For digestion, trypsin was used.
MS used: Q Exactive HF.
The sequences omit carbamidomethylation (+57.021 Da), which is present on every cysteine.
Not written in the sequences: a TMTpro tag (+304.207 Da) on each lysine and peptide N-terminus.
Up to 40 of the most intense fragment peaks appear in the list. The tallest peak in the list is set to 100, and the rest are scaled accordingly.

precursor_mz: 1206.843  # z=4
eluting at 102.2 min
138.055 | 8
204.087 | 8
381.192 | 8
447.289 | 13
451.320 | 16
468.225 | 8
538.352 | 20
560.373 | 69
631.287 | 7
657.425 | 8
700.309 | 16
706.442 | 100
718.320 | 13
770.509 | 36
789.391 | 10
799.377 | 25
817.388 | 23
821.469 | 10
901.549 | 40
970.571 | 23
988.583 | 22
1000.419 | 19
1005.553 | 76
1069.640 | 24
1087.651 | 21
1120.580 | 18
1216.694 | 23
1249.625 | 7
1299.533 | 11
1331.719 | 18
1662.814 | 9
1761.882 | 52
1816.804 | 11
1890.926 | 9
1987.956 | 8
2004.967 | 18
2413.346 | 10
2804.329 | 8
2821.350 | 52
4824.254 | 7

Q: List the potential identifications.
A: AALPLMSVEDCGNVELPPWSYSVPSLNSEQEDPSDPASK
ID confidence: 99%

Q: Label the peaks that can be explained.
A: 451.320 y1, 538.352 y2, 706.442 y4, 821.469 y5, 1005.553 y7, 1120.580 y8, 1249.625 y9, 2004.967 y16, 2821.350 y23, 447.289 b2, 560.373 b3, 657.425 b4, 770.509 b5, 901.549 b6, 988.583 b7, 1087.651 b8, 1216.694 b9, 1331.719 b10, 1662.814 b13, 1761.882 b14, 1890.926 b15, 1987.956 y16-NH3, 2804.329 y23-NH3, 970.571 b7-H2O, 1069.640 b8-H2O, 381.192 internal-PPW, 468.225 internal-PPWS, 631.287 internal-PPWSY, 718.320 internal-PPWSYS

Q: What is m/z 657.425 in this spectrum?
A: The peak at m/z 657.425 is the ion b4, which here means the first 4 residues (AALP), charge 1+.

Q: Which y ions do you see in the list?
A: y1, y2, y4, y5, y7, y8, y9, y16 and y23.